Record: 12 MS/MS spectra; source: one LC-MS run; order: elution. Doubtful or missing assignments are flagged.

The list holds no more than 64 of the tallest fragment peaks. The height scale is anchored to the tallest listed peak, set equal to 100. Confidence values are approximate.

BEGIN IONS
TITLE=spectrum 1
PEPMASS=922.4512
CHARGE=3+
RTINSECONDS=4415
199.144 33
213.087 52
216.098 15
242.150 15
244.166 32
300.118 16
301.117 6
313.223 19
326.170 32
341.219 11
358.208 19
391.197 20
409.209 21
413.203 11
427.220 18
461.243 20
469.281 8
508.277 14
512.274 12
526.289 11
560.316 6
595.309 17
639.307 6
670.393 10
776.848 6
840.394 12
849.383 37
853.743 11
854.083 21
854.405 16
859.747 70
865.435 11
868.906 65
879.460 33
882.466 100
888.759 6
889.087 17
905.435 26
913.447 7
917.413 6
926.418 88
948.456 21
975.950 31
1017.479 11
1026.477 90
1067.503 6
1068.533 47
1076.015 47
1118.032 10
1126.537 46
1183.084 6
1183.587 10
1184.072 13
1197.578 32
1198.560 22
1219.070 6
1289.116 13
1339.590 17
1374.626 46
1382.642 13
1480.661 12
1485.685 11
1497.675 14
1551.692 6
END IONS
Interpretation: VSPDLTVTVN(deam)GKAC(cam)EDKVC(cam)EVSGAAR via the M+2 peak, probable
Fragment annotation:
m/z 1026.477: y19^2
m/z 926.418: y17^2
m/z 859.747: y24^3
m/z 868.906: y16^2
m/z 1076.015: y20^2
m/z 1126.537: y21^2
m/z 849.383: y8
m/z 326.170: int PDL
m/z 975.950: y18^2
m/z 948.456: y9
m/z 461.243: y5
m/z 427.220: int PDLT
m/z 595.309: b6-H2O
m/z 889.087: y25^3+i
m/z 300.118: int SPD
m/z 216.098: int SGA
m/z 1289.116: y24^2
m/z 840.394: y15^2
m/z 512.274: b5
m/z 1480.661: y13
m/z 526.289: int PDLTV
m/z 1017.479: y19-H2O^2
m/z 413.203: int SPDL
m/z 1118.032: y21-NH3^2
m/z 1183.587: y22^2+i
m/z 1551.692: y14
m/z 888.759: y25^3
m/z 560.316: y6
m/z 1183.084: y22^2
m/z 917.413: y17-H2O^2
m/z 1067.503: y20-NH3^2

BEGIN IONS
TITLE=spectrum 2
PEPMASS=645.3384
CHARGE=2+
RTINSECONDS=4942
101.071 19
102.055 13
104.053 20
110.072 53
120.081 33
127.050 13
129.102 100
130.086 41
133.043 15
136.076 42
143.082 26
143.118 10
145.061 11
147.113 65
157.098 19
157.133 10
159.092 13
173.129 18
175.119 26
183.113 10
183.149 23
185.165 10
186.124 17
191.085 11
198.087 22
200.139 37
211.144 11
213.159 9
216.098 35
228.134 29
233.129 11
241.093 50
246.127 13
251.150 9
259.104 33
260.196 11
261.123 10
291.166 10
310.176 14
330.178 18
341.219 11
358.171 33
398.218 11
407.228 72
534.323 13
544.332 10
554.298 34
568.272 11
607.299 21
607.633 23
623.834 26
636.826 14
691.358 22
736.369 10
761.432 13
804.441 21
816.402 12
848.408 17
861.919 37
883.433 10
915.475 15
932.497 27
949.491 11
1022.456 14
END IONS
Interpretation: (carb)-TNVQLHFPYK, probable
Fragment annotation:
m/z 129.102: y1-H2O
m/z 407.228: y3
m/z 147.113: y1
m/z 110.072: imm H
m/z 241.093: b2-H2O
m/z 136.076: imm Y
m/z 130.086: y1-NH3
m/z 200.139: int VQ-CO
m/z 554.298: y4
m/z 259.104: b2
m/z 120.081: imm F
m/z 358.171: b3
m/z 228.134: int VQ
m/z 932.497: y7
m/z 691.358: y5
m/z 804.441: y6
m/z 101.071: imm Q
m/z 330.178: a3
m/z 915.475: y7-NH3
m/z 636.826: precursor-NH3^2
m/z 310.176: y2
m/z 145.061: b1
m/z 341.219: int VQL
m/z 233.129: int PY-CO
m/z 398.218: int LHF
m/z 883.433: b7
m/z 736.369: b6
m/z 261.123: int PY
m/z 251.150: int LH

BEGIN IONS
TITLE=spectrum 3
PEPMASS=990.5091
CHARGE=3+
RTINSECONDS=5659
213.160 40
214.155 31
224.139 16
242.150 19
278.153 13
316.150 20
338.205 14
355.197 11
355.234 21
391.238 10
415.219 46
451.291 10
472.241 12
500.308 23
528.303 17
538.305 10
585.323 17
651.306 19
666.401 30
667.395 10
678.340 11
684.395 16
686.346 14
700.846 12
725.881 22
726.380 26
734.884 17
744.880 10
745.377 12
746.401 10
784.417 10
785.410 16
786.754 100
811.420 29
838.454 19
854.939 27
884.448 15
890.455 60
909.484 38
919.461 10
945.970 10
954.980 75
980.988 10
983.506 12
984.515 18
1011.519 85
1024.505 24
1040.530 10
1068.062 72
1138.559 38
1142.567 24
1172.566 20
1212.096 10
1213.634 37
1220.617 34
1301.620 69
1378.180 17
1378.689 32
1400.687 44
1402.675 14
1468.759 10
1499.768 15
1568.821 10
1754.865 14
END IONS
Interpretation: VLSDIGVTDKANPSAVVYNDAGDKFLMK via the M+2 peak, secure
Fragment annotation:
m/z 1301.620: y11
m/z 415.219: b4
m/z 1400.687: y12
m/z 213.160: b2
m/z 1138.559: y10
m/z 909.484: y8
m/z 1213.634: b12
m/z 1220.617: y23^2
m/z 1378.689: y26^2+i
m/z 666.401: y5
m/z 726.380: b15-NH3^2
m/z 1024.505: y9
m/z 1142.567: y21^2
m/z 500.308: a5
m/z 725.881: b15-H2O^2
m/z 316.150: int LSD
m/z 651.306: y11^2
m/z 838.454: y7
m/z 1378.180: y26^2
m/z 734.884: b15^2
m/z 528.303: b5
m/z 585.323: b6
m/z 684.395: b7
m/z 1499.768: y13
m/z 1754.865: y16
m/z 1402.675: b27-NH3^2
m/z 278.153: y2
m/z 700.846: y12^2
m/z 355.197: int PSAV
m/z 784.417: b16^2
m/z 538.305: y4
m/z 391.238: y3
m/z 1212.096: y23-NH3^2
m/z 1468.759: b15

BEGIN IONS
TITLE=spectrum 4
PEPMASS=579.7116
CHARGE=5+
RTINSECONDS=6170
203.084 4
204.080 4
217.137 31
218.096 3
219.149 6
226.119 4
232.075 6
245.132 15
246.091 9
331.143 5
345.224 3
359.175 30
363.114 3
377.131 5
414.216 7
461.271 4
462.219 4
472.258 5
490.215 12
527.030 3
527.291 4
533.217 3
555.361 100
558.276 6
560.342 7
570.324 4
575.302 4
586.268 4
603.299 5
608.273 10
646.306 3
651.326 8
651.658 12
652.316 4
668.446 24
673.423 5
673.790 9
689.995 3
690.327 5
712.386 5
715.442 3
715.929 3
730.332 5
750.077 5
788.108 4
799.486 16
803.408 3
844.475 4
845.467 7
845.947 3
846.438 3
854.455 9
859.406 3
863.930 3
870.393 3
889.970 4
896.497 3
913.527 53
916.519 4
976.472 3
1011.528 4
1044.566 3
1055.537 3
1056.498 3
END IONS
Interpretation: MAC(cam)AVLLLDK(cm)APTFHHMQVLVNTVK, outside chance
Fragment annotation:
m/z 854.455: b8-H2O
m/z 560.342: y5
m/z 673.423: y6
m/z 788.108: y20^3
m/z 461.271: y4
m/z 203.084: b2
m/z 863.930: b15^2
m/z 363.114: b3
m/z 533.217: b5
m/z 646.306: b6

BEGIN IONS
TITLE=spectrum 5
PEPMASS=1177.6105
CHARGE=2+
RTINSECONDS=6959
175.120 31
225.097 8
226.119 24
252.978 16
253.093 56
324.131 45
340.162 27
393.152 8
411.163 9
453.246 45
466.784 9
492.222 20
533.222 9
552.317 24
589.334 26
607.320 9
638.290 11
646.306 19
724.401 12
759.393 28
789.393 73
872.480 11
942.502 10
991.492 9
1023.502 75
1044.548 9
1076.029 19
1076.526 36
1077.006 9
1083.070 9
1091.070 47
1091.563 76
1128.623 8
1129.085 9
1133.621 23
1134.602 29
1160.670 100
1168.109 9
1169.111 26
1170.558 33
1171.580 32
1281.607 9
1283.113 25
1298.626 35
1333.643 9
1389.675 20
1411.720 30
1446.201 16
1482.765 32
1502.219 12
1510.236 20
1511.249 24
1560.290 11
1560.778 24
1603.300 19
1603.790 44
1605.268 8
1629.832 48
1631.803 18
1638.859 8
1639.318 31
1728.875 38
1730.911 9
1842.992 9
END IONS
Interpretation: ATPQNIVFAIQFPHPGLEMSR via the M+1 peak, secure
Fragment annotation:
m/z 1091.563: y19^2+i
m/z 1023.502: y9
m/z 789.393: y7
m/z 1629.832: y14
m/z 1091.070: y19^2
m/z 453.246: int PQNI
m/z 1728.875: y15
m/z 1298.626: y11
m/z 1170.558: y10
m/z 1482.765: y13
m/z 175.120: y1
m/z 1411.720: y12
m/z 340.162: int PQN
m/z 552.317: int PQNIV
m/z 724.401: b7
m/z 942.502: b9
m/z 607.320: b6-H2O
m/z 1168.109: precursor-H2O^2
m/z 1281.607: y11-NH3

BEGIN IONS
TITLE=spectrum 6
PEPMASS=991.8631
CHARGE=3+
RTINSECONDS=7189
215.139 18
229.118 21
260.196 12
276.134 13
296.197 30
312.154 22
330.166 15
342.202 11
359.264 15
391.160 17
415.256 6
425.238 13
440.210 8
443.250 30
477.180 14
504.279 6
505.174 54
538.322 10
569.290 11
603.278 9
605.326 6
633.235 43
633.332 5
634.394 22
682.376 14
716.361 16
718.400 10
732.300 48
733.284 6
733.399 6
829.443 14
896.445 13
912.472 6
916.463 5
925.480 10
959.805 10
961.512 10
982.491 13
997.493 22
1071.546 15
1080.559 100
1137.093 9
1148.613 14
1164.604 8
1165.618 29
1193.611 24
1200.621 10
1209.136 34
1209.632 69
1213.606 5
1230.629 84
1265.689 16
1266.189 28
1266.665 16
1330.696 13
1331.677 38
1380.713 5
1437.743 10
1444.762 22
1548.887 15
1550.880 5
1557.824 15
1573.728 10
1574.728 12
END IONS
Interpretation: LTVELSGLPVDQYLLTPGDKDITSGNVK via the M+1 peak, secure
Fragment annotation:
m/z 1080.559: y20^2
m/z 1230.629: y12
m/z 1209.632: y23^2+i
m/z 1331.677: y13
m/z 1209.136: y23^2
m/z 296.197: b3-H2O
m/z 443.250: b4
m/z 1165.618: y22^2
m/z 1266.189: y24^2+i
m/z 312.154: int PVD
m/z 1444.762: y14
m/z 229.118: int VE
m/z 215.139: b2
m/z 1265.689: y24^2
m/z 716.361: int PVDQYL
m/z 1557.824: y15
m/z 1071.546: y20-H2O^2
m/z 330.166: int TVE
m/z 682.376: b7-H2O
m/z 425.238: b4-H2O
m/z 982.491: y18^2
m/z 342.202: int VEL
m/z 538.322: b5-H2O
m/z 718.400: y7
m/z 1200.621: y23-NH3^2
m/z 603.278: int PVDQY
m/z 1137.093: y21^2
m/z 605.326: y6
m/z 504.279: y5
m/z 415.256: a4
m/z 1213.606: y12-NH3
m/z 916.463: y17-NH3^2

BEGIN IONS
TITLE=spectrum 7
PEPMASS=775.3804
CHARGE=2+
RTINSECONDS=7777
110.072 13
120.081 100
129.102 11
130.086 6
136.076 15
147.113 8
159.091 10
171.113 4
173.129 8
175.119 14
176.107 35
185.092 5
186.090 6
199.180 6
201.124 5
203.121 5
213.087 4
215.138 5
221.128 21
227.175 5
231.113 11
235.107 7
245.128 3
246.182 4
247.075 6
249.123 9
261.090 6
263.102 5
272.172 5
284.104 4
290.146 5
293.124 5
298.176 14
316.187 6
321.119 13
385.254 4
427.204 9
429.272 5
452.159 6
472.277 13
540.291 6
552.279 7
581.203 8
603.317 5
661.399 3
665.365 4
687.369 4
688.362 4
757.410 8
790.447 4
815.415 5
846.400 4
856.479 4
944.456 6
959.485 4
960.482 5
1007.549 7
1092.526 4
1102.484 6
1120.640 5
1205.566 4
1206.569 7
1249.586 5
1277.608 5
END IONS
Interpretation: (carb)-GGYMEIVGLDPEVK, probable
Fragment annotation:
m/z 136.076: imm Y
m/z 472.277: y4
m/z 321.119: b3
m/z 129.102: y1-H2O
m/z 757.410: y7
m/z 147.113: y1
m/z 581.203: b5
m/z 130.086: y1-NH3
m/z 452.159: b4
m/z 293.124: a3
m/z 856.479: y8
m/z 246.182: y2

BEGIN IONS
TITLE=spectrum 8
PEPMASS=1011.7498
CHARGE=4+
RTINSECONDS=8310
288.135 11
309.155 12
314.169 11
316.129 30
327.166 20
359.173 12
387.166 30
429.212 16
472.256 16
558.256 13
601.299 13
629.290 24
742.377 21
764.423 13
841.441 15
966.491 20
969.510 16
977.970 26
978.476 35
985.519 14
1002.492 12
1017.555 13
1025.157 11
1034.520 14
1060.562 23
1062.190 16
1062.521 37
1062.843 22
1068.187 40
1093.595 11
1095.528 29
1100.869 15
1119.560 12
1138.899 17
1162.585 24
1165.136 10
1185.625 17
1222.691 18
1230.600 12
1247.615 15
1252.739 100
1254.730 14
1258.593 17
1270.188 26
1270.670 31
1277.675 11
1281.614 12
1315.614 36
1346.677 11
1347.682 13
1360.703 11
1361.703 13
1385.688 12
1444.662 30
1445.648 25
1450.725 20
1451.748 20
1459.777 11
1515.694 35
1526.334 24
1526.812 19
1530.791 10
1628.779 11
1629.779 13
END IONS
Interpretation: LEWEALVQAAQQIGHGQDLPTQLAEGYESDNDFLKK via the M+2 peak, favoured; alternatively LEWEALVQAAQ(deam)QIGHGQDLPTQLAEGYESDNDFLKK via the M+1 peak, outside chance; alternatively LEWEALVQAAQQ(deam)IGHGQDLPTQLAEGYESDNDFLKK via the M+1 peak, outside chance
Deamidation and a 13C precursor both add about 1 Da.
Fragment annotation for the leading candidate:
m/z 1315.614: y11
m/z 978.476: y17^2+i
m/z 1515.694: y13
m/z 1444.662: y12
m/z 387.166: int WEA
m/z 1095.528: y9
m/z 977.970: y17^2
m/z 629.290: b5
m/z 742.377: b6
m/z 327.166: int PTQ
m/z 966.491: y8
m/z 1258.593: y10
m/z 969.510: b8
m/z 429.212: b3
m/z 1100.869: y30^3
m/z 841.441: b7
m/z 1034.520: y18^2
m/z 601.299: a5
m/z 1629.779: y14+i
m/z 764.423: y6
m/z 558.256: b4
m/z 309.155: int PTQ-H2O
m/z 1281.614: y23^2
m/z 314.169: int EAL
m/z 1025.157: y28^3
m/z 1628.779: y14

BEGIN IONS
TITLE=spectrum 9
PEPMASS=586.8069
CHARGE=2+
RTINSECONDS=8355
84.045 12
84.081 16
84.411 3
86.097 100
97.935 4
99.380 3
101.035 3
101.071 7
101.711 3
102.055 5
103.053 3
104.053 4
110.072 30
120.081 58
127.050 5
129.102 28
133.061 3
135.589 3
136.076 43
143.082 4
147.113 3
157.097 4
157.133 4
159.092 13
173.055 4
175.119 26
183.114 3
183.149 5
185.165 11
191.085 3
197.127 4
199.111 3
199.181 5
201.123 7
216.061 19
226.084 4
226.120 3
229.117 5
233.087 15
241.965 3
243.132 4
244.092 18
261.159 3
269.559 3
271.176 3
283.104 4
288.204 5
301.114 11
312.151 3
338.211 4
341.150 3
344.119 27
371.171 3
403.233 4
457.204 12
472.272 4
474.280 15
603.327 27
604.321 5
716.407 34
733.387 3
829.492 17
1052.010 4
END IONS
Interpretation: (carb)-GDQLIEWLR, probable
Fragment annotation:
m/z 86.097: imm L/I
m/z 716.407: y5
m/z 344.119: b3
m/z 603.327: y4
m/z 175.119: y1
m/z 216.061: b2
m/z 244.092: int DQ
m/z 829.492: y6
m/z 474.280: y3
m/z 159.092: imm W
m/z 84.045: imm E-H2O
m/z 457.204: b4
m/z 101.071: imm Q
m/z 288.204: y2
m/z 102.055: imm E
m/z 243.132: int IE
m/z 271.176: y2-NH3
m/z 101.035: b1

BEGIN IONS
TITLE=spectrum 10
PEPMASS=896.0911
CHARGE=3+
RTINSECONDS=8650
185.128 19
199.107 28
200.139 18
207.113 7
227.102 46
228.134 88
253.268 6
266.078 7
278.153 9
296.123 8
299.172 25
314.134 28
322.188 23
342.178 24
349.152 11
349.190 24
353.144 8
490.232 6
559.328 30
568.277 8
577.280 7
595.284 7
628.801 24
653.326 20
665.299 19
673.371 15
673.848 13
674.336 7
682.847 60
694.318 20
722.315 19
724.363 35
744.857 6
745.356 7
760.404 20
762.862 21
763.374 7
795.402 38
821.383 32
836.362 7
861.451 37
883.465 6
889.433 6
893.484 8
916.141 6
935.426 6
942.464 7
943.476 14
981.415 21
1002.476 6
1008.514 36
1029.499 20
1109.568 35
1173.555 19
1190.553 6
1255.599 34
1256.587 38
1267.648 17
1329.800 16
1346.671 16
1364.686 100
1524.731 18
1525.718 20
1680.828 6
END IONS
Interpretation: (carb)-AINPESGFFGVC(cam)PGTTFTSNPIAMK, favoured
Fragment annotation:
m/z 1364.686: y13
m/z 228.134: b2
m/z 682.847: y13^2
m/z 227.102: int PE
m/z 861.451: y8
m/z 1008.514: y9
m/z 1109.568: y10
m/z 559.328: y5
m/z 314.134: int PES
m/z 199.107: int PE-CO
m/z 342.178: b3
m/z 349.190: y3
m/z 762.862: y14^2
m/z 694.318: b7-H2O
m/z 760.404: y7
m/z 185.128: int IA
m/z 200.139: a2
m/z 1524.731: y14
m/z 1267.648: y12
m/z 1346.671: y13-H2O
m/z 673.371: y6
m/z 673.848: y13-H2O^2
m/z 278.153: y2
m/z 296.123: int PES-H2O
m/z 568.277: b5
m/z 674.336: y13-NH3^2
m/z 1680.828: y16

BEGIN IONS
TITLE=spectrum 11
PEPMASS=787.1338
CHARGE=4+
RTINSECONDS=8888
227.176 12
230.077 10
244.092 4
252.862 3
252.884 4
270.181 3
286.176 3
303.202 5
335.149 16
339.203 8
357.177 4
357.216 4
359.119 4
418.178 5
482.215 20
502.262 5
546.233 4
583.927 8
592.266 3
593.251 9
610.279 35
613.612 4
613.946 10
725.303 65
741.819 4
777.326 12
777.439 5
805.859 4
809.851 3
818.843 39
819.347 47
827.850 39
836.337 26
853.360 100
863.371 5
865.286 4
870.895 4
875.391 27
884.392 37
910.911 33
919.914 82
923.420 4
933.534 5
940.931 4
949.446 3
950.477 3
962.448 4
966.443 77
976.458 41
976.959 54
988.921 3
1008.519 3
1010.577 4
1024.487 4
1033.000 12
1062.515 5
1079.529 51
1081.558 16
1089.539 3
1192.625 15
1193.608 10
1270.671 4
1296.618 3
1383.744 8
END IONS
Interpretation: NDELKHWEEDADATLALIILQDQFC(cam)R via the M+2 peak, secure
Fragment annotation:
m/z 853.360: y6
m/z 919.914: b16^2
m/z 966.443: y7
m/z 725.303: y5
m/z 976.959: b17^2+i
m/z 1079.529: y8
m/z 819.347: b14-NH3^2
m/z 976.458: b17^2
m/z 818.843: b14-H2O^2
m/z 827.850: b14^2
m/z 884.392: b15^2
m/z 610.279: y4
m/z 910.911: b16-H2O^2
m/z 875.391: b15-H2O^2
m/z 836.337: y6-NH3
m/z 482.215: y3
m/z 335.149: y2
m/z 1192.625: y9
m/z 777.326: b13^2
m/z 227.176: int LI
m/z 1033.000: b18^2
m/z 613.946: b16^3+i
m/z 230.077: b2
m/z 593.251: y4-NH3
m/z 1062.515: y8-NH3
m/z 418.178: y6-H2O^2
m/z 357.177: int LQD
m/z 741.819: b12^2
m/z 613.612: b16^3
m/z 359.119: b3
m/z 1024.487: b18-NH3^2
m/z 244.092: int QD
m/z 592.266: y4-H2O
m/z 1089.539: b19^2
m/z 286.176: int ATL

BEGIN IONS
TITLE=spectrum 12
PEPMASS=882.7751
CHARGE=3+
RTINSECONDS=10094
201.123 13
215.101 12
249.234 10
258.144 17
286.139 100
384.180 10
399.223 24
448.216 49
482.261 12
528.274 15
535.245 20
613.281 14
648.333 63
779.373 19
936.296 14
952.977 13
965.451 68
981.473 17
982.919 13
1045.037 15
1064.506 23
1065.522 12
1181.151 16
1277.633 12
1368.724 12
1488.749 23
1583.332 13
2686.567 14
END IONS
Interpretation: DVAIEP(ox)QNC(cam)IPDVIVWMISGSER via the M+2 peak, probable
Fragment annotation:
m/z 286.139: b3
m/z 965.451: y8
m/z 648.333: y6
m/z 448.216: y4
m/z 399.223: b4
m/z 1488.749: y13
m/z 1064.506: y9
m/z 535.245: y5
m/z 779.373: y7
m/z 258.144: a3
m/z 528.274: b5
m/z 201.123: int IS
m/z 215.101: b2

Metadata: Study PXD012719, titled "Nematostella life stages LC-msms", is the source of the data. The biological material was derived from Nematostella vectensis. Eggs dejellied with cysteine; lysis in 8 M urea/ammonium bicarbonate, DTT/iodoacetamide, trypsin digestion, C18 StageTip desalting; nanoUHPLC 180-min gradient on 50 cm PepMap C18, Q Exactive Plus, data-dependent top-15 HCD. The digest was prepared with trypsin. The method of fragmentation was HCD.